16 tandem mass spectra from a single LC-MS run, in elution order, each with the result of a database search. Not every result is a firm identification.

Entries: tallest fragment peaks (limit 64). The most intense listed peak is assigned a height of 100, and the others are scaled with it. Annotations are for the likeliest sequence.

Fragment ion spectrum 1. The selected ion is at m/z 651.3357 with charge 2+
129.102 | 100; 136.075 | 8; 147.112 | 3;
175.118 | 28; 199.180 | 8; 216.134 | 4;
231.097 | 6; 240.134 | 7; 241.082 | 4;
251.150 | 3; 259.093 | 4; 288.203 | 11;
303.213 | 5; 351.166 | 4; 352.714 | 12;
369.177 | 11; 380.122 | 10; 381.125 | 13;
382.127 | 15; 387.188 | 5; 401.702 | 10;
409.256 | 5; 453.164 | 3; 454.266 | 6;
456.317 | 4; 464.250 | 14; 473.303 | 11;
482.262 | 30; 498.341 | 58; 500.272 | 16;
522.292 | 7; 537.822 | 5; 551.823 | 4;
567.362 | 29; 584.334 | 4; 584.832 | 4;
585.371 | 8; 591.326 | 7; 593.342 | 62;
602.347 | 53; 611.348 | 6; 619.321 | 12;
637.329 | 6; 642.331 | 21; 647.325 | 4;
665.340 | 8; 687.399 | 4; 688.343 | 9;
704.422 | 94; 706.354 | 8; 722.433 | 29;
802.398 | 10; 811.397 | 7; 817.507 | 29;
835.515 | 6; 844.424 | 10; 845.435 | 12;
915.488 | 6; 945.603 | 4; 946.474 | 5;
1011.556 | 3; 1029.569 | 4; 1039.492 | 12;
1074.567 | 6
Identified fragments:
  175.118 y1
  288.203 y2
  498.341 y4
  665.340 y5
  802.398 y6
  401.702 y6(2+)
  915.488 y7
  522.292 y8(2+)
  259.093 b2
  387.188 b3
  500.272 b4
  637.329 b5
  567.362 y5-98
  647.325 y5-18
  704.422 y6-98
  352.714 y6-98(2+)
  817.507 y7-98
  409.256 y7-98(2+)
  945.603 y8-98
  473.303 y8-98(2+)
  537.822 y9-98(2+)
  241.082 b2-18
  369.177 b3-18
  482.262 b4-18
  619.321 b5-18
  706.354 b6-98
  1029.569 b9-98
  231.097 a2
  602.347 precursor-98(2+)
  642.331 precursor-18(2+)
  251.150 int IH
Hits:
- EEKIHS(ph)PIIR, 99%

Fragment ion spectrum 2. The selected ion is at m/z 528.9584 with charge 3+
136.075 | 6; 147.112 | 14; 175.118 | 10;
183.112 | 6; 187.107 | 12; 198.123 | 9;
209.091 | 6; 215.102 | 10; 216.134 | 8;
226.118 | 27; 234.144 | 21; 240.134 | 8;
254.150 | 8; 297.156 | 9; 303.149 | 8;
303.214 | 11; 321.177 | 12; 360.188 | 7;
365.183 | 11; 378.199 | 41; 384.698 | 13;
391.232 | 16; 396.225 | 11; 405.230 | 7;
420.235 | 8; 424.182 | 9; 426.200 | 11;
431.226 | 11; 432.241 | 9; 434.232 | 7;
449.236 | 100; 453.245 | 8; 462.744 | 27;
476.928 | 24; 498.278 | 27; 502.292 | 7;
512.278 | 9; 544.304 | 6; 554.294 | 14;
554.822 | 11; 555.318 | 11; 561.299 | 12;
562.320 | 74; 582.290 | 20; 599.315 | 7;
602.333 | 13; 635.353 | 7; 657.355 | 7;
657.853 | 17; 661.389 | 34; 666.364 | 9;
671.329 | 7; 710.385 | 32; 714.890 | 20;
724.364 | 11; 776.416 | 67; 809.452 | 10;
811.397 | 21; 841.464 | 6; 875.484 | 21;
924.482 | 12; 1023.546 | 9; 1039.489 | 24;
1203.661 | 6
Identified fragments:
  147.112 y1
  234.144 y2
  321.177 y3
  378.199 y4
  449.236 y5
  562.320 y6
  661.389 y7
  776.416 y8
  875.484 y9
  502.292 y10(2+)
  1203.661 y12
  602.333 y12(2+)
  666.364 y13(2+)
  714.890 y14(2+)
  476.928 y14(3+)
  254.150 b2
  453.245 b4
  582.290 b5
  710.385 b6
  809.452 b7
  405.230 b7(2+)
  924.482 b8
  462.744 b8(2+)
  1023.546 b9
  512.278 b9(2+)
  216.134 y2-18
  360.188 y4-18
  431.226 y5-18
  544.304 y6-18
  657.355 y13-18(2+)
  657.853 y13-17(2+)
  365.183 b3-17
  396.225 b7-18(2+)
  554.294 a5
  187.107 int VD-28
  198.123 int PQ-28
  215.102 int VD
  226.118 int PQ
  297.156 int PQA
  426.200 int PQAE
Hits:
- (fo)-KPQAEKVDVIAGSSK, 80%
- K(fo)PQAEKVDVIAGSSK, 10%
The doubt is over which residue is modified.

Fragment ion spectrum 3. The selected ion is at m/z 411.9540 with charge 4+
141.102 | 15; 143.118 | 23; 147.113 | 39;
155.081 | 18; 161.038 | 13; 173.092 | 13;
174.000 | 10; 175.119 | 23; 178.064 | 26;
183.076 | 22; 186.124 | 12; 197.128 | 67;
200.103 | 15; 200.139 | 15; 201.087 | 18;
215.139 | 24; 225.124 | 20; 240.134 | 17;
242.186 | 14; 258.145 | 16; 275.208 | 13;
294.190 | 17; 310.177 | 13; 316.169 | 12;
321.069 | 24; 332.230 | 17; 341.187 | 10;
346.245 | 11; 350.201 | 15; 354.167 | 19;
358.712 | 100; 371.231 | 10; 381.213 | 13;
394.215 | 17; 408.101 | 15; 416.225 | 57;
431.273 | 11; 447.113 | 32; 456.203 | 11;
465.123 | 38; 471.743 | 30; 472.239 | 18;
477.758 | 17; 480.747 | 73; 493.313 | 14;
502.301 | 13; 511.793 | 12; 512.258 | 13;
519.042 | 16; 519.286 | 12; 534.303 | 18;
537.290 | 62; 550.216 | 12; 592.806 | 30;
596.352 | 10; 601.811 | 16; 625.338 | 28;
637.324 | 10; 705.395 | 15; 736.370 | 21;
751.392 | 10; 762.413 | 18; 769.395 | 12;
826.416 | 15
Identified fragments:
  147.113 y1
  275.208 y2
  346.245 y3
  493.313 y4
  769.395 y6
  477.758 y7(2+)
  534.303 y8(2+)
  321.069 b2
  408.101 b3
  465.123 b4
  705.395 y6-64
  502.301 y8-64(2+)
  447.113 b4-18
Hits:
- C(cam)C(cam)SGILK(cam)EM(ox)FAKK, 60%
- C(cam)C(cam)SGILKE(cam)M(ox)FAKK, 10%
The doubt is over which residue is modified.

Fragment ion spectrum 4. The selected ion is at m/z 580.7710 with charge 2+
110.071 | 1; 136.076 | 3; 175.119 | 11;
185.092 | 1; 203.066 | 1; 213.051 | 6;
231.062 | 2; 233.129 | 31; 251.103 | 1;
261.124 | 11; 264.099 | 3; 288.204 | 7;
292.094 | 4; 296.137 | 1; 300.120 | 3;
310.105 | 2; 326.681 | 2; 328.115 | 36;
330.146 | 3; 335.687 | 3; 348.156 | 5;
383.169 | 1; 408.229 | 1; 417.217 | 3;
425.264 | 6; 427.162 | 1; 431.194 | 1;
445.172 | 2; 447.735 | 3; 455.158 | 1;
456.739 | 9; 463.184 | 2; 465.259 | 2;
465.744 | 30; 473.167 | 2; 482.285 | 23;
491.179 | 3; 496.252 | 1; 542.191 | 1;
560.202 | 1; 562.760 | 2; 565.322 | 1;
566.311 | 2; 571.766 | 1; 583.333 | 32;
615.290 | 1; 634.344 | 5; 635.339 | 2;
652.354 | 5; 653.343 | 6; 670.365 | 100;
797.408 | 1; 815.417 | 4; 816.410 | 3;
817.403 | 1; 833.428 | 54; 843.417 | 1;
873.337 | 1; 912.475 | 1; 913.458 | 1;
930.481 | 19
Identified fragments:
  175.119 y1
  288.204 y2
  425.264 y3
  482.285 y4
  583.333 y5
  670.365 y6
  335.687 y6(2+)
  833.428 y7
  417.217 y7(2+)
  930.481 y8
  465.744 y8(2+)
  231.062 b2
  328.115 b3
  491.179 b4
  873.337 b8
  465.259 y4-17
  565.322 y5-18
  566.311 y5-17
  652.354 y6-18
  653.343 y6-17
  326.681 y6-18(2+)
  815.417 y7-18
  816.410 y7-17
  912.475 y8-18
  913.458 y8-17
  456.739 y8-18(2+)
  213.051 b2-18
  310.105 b3-18
  473.167 b4-18
  560.202 b5-18
  203.066 a2
  300.120 a3
  463.184 a4
  571.766 precursor-18(2+)
  233.129 int PY-28
  251.103 int YS
  261.124 int PY
  296.137 int TGH
  330.146 int PYS-18
  348.156 int PYS
  383.169 int STGH
  110.071 imm(H)
  136.076 imm(Y)
Hits:
- (fo)-SDPYSTGHLR, 80%
- S(fo)DPYSTGHLR, 5%
The doubt is over which residue is modified.

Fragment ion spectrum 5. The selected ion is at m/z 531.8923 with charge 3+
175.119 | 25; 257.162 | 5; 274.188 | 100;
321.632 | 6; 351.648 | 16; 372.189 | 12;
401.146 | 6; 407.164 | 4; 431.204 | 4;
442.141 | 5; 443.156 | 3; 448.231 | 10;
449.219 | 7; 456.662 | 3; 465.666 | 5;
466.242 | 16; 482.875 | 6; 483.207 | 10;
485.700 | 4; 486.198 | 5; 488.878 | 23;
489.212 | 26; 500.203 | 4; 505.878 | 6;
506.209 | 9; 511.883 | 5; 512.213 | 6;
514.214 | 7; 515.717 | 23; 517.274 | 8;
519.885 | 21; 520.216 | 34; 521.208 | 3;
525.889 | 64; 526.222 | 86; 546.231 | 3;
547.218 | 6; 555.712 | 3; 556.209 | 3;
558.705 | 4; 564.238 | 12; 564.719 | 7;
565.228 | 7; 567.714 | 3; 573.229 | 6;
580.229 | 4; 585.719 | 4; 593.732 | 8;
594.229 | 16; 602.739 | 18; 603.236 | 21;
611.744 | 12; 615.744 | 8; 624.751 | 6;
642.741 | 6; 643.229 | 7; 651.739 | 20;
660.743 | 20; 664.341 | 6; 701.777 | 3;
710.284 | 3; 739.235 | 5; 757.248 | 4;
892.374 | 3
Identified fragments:
  175.119 y1
  274.188 y2
  517.274 y5
  664.341 y6
  515.717 y9(2+)
  573.229 y10(2+)
  488.878 y12(3+)
  449.219 b3
  564.238 b4
  465.666 b7(2+)
  567.714 b9(2+)
  603.236 b10(2+)
  660.743 b11(2+)
  710.284 b12(2+)
  257.162 y2-17
  372.189 y3-17
  407.164 y7-18(2+)
  564.719 y10-17(2+)
  431.204 b3-18
  546.231 b4-18
  547.218 b4-17
  456.662 b7-18(2+)
  558.705 b9-18(2+)
  594.229 b10-18(2+)
  651.739 b11-18(2+)
  525.889 precursor-18(3+)
  526.222 precursor-17(3+)
  489.212 y12(3+)+i
Hits:
- EYRDAQEFGADVR plus a calcium ion in place of two protons (+37.947 Da), site not determined, 90%

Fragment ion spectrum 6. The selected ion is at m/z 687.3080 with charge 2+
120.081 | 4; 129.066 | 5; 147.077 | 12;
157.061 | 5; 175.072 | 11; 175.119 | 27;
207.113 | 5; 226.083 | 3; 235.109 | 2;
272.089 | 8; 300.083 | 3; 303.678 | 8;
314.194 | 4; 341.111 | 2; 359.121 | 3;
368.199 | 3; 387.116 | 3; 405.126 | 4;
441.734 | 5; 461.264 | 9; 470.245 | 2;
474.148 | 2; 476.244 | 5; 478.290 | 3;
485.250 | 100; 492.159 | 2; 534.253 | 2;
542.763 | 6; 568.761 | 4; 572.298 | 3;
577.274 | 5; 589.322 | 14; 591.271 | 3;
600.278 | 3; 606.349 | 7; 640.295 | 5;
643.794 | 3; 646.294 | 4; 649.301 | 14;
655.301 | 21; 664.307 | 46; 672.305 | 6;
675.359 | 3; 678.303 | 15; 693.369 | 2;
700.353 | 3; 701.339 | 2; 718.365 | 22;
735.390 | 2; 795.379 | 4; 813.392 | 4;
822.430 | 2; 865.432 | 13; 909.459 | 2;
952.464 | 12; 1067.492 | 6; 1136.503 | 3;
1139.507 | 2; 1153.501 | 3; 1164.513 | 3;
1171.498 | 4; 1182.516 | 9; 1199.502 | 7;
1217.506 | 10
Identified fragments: none
Hits: no confident match

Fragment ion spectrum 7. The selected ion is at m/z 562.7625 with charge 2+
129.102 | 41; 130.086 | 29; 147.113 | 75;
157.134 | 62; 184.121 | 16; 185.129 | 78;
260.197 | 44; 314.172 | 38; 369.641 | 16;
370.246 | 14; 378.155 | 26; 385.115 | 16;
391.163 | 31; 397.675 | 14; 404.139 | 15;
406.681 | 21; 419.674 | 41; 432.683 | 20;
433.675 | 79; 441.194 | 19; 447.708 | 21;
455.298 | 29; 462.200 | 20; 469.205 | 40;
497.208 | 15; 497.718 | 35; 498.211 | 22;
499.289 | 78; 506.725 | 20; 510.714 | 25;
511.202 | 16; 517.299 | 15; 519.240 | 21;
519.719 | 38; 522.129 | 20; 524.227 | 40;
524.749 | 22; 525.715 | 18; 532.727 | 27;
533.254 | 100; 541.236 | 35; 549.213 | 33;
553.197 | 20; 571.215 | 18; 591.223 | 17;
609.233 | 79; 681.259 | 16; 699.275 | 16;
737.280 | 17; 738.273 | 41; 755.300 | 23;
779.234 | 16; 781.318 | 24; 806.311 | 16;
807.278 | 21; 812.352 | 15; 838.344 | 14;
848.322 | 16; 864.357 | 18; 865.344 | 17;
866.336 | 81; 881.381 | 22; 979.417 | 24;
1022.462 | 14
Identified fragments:
  147.113 y1
  260.197 y2
  185.129 b2
  314.172 b3
  129.102 y1-18
  130.086 y1-17
  370.246 y3-18
  157.134 a2
Hits:
- LAELQEQLK and an iron(III) ion in place of three protons (+52.911 Da), position not fixed by the fragments, 90%

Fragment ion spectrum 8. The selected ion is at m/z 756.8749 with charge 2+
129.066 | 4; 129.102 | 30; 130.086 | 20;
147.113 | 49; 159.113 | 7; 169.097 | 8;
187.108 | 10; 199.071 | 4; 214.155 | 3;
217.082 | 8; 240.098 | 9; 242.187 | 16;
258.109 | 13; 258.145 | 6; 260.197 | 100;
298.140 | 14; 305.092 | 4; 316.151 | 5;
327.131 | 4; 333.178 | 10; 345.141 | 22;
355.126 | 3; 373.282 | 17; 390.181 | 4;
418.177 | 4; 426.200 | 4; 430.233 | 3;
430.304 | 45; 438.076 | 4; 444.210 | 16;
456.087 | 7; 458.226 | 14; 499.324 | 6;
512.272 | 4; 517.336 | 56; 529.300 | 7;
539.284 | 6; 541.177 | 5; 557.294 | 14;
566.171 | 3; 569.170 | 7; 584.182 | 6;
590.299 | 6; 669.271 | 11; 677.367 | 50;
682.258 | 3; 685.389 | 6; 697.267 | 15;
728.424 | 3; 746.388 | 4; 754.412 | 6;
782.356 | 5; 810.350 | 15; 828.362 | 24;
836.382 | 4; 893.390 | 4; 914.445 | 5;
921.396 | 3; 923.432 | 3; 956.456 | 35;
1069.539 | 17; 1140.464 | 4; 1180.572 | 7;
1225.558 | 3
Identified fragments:
  147.113 y1
  260.197 y2
  373.282 y3
  430.304 y4
  517.336 y5
  677.367 y6
  828.362 y7
  956.456 y8
  1069.539 y9
  187.108 b2
  316.151 b3
  444.210 b4
  557.294 b5
  685.389 b6
  836.382 b7
  1140.464 b10
  129.102 y1-18
  130.086 y1-17
  242.187 y2-18
  499.324 y5-18
  810.350 y7-18
  1180.572 y10-17
  590.299 y10-18(2+)
  169.097 b2-18
  298.140 b3-18
  426.200 b4-18
  539.284 b5-18
  159.113 a2
  529.300 a5
  199.071 int SE-18
  217.082 int SE
  240.098 int EQ-18
  258.109 int EQ
  258.145 int SGI
  305.092 int C(cam)SG
  327.131 int SEQ-18
  345.141 int SEQ
  418.177 int C(cam)SGI
  456.087 int C(triox)C(cam)SG
  458.226 int SEQL
Hits:
- VSEQLKC(triox)C(cam)SGILK, 90%

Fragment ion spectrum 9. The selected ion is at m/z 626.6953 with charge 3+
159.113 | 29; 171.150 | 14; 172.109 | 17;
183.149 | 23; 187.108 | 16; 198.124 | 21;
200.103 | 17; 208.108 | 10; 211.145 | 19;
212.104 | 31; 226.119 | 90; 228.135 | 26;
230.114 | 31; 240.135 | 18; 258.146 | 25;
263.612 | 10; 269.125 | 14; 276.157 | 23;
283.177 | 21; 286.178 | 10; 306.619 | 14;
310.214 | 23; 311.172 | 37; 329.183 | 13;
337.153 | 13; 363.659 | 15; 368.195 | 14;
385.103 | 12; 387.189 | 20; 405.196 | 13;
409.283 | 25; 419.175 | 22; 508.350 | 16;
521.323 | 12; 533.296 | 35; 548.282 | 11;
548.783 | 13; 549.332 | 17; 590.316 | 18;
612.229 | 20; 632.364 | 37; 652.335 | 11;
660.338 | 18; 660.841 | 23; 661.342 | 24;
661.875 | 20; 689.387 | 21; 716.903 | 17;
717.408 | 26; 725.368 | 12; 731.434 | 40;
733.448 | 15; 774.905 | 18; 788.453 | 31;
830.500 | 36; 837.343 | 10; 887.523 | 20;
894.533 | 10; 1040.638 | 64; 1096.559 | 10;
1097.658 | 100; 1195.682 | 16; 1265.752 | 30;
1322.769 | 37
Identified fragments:
  276.157 y2
  405.196 y3
  590.316 y4
  689.387 y5
  788.453 y6
  887.523 y7
  1097.658 y9
  549.332 y9(2+)
  1322.769 y11
  230.114 b3
  329.183 b4
  258.146 y2-18
  387.189 y3-18
  717.408 y12-17(2+)
  212.104 b3-18
  311.172 b4-18
  286.178 int SVV
  310.214 int PLV
  409.283 int PLVV
  508.350 int PLVVV
Hits:
- AASVVQPQPLVVVK(cam)EEK, 55%

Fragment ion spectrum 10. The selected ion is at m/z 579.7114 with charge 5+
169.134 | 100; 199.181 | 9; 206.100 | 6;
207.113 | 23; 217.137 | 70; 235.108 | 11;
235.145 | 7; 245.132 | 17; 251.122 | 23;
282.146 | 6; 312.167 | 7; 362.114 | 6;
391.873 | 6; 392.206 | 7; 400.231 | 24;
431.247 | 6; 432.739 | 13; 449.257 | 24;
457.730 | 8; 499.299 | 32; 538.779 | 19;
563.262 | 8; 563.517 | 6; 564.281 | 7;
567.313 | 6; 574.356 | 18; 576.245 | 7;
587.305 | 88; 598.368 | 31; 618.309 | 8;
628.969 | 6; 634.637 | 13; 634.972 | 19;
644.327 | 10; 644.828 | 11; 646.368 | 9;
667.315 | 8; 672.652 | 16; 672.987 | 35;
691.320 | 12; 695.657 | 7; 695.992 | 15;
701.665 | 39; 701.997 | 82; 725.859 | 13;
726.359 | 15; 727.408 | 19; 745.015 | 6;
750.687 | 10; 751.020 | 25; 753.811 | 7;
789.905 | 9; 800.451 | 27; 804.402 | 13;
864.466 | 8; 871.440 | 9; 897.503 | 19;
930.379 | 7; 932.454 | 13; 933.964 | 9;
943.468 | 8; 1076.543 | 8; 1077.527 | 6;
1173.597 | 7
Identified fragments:
  574.356 y5
  800.451 y7
  897.503 y8
  449.257 y8(2+)
  646.368 y12(2+)
  431.247 y12(3+)
  618.309 b6
  564.281 b11(2+)
  933.964 b18-18(2+)
Hits:
- KADTTTPTTID(-h2o)PIHEPPSLPPEPKTTK, 15%
- KADTTTPT(-h2o)TIDPIHEPPSLPPEPKTTK, 10%
- KADTTTPTT(-h2o)IDPIHEPPSLPPEPKTTK, 10%
The doubt is over which residue is modified.

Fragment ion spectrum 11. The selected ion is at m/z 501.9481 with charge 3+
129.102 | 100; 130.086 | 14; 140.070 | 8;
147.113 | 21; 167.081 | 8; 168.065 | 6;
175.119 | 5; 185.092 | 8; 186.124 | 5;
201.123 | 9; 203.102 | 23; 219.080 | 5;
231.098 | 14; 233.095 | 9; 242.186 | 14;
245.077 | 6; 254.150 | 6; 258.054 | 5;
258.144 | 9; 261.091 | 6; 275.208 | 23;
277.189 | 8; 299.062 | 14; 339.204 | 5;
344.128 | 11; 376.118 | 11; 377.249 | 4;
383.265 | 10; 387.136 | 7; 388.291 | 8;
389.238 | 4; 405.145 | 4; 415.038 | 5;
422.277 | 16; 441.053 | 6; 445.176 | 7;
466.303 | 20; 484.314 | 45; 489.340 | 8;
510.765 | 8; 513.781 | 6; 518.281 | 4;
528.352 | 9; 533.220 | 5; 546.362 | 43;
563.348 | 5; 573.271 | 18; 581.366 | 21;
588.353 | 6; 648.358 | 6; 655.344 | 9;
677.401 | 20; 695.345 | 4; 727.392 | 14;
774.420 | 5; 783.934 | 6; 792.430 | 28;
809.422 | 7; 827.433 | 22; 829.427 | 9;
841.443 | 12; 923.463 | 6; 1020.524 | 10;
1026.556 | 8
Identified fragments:
  147.113 y1
  275.208 y2
  388.291 y3
  489.340 y4
  546.362 y5
  677.401 y6
  339.204 y6(2+)
  792.430 y7
  923.463 y8
  1020.524 y9
  510.765 y9(2+)
  383.265 b3
  484.314 b4
  581.366 b5
  827.433 b7
  129.102 y1-18
  130.086 y1-17
  528.352 y5-18
  774.420 y7-18
  466.303 b4-18
  809.422 b7-18
  242.186 int IK
  344.128 int PMD
  405.145 int DMGT
  445.176 int TPMD
Hits:
- (fo)-IIKTPMDMGTIKK, 85%

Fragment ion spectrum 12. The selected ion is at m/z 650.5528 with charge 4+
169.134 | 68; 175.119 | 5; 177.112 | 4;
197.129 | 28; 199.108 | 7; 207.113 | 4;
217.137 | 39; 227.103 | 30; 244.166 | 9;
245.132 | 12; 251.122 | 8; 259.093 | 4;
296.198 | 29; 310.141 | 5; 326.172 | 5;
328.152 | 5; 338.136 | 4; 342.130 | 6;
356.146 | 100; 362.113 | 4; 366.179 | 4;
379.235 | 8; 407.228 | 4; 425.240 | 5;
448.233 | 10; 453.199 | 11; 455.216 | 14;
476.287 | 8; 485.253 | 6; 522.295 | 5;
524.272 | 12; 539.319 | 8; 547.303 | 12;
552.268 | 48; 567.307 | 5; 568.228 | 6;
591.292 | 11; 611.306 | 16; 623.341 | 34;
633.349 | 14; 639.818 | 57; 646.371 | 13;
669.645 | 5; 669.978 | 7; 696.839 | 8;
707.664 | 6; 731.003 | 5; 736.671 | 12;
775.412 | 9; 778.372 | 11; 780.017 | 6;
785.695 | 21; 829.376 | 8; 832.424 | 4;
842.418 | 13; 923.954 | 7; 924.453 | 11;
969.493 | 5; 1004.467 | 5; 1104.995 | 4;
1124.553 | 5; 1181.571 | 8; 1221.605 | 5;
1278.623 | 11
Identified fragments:
  175.119 y1
  448.233 y4
  547.303 y5
  646.371 y6
  775.412 y7
  969.493 y8
  485.253 y8(2+)
  1181.571 y10
  591.292 y10(2+)
  1278.623 y11
  639.818 y11(2+)
  696.839 y12(2+)
  778.372 y13(2+)
  842.418 y14(2+)
  923.954 y15(2+)
  669.645 y16(3+)
  707.664 y17(3+)
  736.671 y18(3+)
  785.695 y19(3+)
  829.376 y20(3+)
  245.132 b2
  217.137 a2
  310.141 int PPD
  362.113 int SNC(cam)
  669.978 y16(3+)+i
  924.453 y15(2+)+i
Hits:
- LMFSNC(cam)YKYNPPDH(cam)EVVAMAR, 60%
- LMFSNC(cam)YKYNPPDHE(cam)VVAMAR, 15%
The doubt is over which residue is modified.

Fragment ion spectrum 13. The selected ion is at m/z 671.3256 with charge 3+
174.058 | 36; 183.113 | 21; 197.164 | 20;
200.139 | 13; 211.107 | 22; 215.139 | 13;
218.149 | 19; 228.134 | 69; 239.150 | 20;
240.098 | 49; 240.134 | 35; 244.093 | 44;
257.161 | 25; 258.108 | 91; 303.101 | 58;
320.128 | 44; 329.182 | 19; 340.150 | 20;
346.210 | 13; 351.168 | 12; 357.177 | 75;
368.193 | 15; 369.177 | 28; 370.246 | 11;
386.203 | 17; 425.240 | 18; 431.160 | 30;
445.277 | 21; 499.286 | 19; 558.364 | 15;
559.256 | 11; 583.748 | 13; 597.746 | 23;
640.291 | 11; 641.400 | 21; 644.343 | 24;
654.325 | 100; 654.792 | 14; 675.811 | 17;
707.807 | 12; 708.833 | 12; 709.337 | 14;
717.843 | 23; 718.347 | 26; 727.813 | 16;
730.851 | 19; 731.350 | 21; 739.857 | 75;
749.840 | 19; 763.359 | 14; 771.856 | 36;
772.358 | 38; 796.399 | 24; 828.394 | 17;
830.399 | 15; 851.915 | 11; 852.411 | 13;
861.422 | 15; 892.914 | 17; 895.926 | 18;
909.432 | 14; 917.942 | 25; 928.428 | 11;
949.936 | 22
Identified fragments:
  218.149 y2
  346.210 y3
  445.277 y4
  558.364 y5
  771.856 y13(2+)
  828.394 y14(2+)
  892.914 y15(2+)
  949.936 y16(2+)
  228.134 b2
  357.177 b3
  641.400 y6-64
  739.857 y13-64(2+)
  796.399 y14-64(2+)
  917.942 y16-64(2+)
  211.107 b2-17
  340.150 b3-17
  200.139 a2
  329.182 a3
  772.358 y13(2+)+i
Hits:
- INELPTEETEIM(ox)IVQAK and a calcium ion in place of two protons (+37.947 Da), position not fixed by the fragments, 90%

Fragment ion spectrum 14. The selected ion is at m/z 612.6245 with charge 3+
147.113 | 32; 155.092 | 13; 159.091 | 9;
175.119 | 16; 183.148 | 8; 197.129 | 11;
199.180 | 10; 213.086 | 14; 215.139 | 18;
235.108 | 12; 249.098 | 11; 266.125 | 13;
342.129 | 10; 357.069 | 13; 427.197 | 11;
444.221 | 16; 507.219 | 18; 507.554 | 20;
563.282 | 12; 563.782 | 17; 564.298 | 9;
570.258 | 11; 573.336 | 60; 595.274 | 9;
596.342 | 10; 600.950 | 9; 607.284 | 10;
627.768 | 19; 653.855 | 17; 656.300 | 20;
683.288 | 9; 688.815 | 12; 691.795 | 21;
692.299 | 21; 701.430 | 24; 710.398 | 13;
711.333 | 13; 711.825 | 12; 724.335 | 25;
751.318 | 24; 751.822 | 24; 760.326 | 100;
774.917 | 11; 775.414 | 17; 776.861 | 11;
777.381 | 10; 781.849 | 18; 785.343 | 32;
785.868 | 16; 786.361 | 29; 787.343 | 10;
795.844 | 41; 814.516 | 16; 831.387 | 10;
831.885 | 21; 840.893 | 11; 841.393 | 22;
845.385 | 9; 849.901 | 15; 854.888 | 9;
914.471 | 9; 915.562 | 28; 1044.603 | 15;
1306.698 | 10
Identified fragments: none
Hits: no confident match

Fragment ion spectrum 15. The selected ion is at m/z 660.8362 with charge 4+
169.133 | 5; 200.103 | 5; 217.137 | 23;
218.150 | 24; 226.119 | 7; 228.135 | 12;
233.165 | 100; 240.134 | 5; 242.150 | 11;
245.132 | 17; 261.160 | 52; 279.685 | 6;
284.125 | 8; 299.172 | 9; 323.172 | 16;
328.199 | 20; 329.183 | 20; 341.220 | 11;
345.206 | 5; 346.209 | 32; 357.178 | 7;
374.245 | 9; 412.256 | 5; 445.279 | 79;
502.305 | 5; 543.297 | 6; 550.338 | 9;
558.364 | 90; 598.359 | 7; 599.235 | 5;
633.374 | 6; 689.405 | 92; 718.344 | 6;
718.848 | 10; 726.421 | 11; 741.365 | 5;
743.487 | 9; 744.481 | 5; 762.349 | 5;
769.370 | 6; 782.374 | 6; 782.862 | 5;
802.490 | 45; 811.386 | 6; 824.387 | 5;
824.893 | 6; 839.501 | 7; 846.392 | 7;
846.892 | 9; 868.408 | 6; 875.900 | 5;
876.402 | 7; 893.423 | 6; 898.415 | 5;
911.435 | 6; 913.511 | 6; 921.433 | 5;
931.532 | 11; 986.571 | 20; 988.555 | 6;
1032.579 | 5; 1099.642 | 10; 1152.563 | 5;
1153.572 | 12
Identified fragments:
  218.150 y2
  346.209 y3
  445.279 y4
  558.364 y5
  279.685 y5(2+)
  689.405 y6
  345.206 y6(2+)
  802.490 y7
  931.532 y8
  1032.579 y9
  261.160 b2
  374.245 b3
  502.305 b4
  743.487 b6
  986.571 b8
  328.199 y3-18
  329.183 y3-17
  846.392 b14-18(2+)
  846.892 b14-17(2+)
  233.165 a2
  200.103 int QA
  217.137 int IM-28
  228.135 int IN
  242.150 int LQ
  245.132 int IM
  299.172 int VQA
  341.220 int IVQ
  357.178 int INE
  412.256 int IVQA
Hits:
- LFLQKINELPTEETEIMIVQAK with an iron(III) ion in place of three protons (+52.911 Da); the site is not settled, 90%

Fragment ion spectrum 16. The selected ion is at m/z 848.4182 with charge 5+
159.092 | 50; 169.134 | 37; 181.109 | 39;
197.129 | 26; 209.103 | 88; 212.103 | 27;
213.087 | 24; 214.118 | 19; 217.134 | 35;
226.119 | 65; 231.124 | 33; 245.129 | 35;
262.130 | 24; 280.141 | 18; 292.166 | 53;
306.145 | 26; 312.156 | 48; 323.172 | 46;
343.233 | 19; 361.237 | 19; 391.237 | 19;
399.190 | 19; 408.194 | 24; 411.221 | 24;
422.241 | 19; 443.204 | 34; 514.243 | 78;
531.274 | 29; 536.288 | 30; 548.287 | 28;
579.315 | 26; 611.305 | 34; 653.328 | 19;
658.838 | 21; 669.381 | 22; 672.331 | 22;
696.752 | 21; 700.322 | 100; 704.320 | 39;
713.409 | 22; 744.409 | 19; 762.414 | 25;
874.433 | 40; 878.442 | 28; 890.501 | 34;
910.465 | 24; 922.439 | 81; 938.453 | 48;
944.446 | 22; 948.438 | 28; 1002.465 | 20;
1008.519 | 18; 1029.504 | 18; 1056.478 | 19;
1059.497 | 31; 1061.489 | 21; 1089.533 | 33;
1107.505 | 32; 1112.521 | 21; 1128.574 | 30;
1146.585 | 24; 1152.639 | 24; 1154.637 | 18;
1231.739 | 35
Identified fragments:
  209.103 b2
  280.141 b3
  443.204 b4
  514.243 b5
  700.322 b6
  399.190 b7(2+)
  944.446 b8
  1107.505 b9
  262.130 b3-18
  181.109 a2
  672.331 a6
  306.145 int AAY
  312.156 int PVD
  408.194 int PFY
  536.288 int PFYK
  159.092 imm(W)
Hits:
- HAAYAWPFYKPVDAEALELHDYHDIIKHPM(ox)DLSTVK isolated at M+1, 85%

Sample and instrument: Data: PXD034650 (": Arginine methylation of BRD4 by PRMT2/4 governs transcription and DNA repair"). The specimen is from Homo sapiens. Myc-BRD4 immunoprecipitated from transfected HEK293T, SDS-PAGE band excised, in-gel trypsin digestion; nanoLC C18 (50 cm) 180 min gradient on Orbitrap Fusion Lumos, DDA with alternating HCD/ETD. Recorded for this sample: strain: HEK293T; material: Myc-BRD4 immunoprecipitate gel band; genotype: overexpression of Myc-BRD4. The peptides result from digestion with trypsin. Instrument used: Orbitrap Fusion Lumos. Fragmentation used: HCD.